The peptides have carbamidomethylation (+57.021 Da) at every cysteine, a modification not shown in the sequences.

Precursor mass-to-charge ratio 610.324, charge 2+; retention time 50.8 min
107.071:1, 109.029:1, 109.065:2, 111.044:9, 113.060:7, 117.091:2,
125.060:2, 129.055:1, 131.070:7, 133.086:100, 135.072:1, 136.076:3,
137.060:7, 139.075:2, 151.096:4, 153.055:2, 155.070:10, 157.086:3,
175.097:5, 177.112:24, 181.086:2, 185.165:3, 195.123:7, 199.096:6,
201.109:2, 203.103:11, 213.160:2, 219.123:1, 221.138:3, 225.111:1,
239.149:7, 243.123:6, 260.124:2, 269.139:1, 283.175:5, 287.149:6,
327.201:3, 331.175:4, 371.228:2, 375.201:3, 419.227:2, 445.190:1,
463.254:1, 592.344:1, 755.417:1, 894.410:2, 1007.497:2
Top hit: VLLGDDWVFR [0.60]
Measured neutral mass: 1218.633 Da
Interpreted peaks: 185.165 -> a2 | 213.160 -> b2 | 894.410 -> y7 | 1007.497 -> y8

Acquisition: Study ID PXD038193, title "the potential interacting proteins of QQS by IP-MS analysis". The sample was prepared from Arabidopsis thaliana. The proteins underwent trypsin digestion. Fragmentation by HCD; spectra measured on LTQ.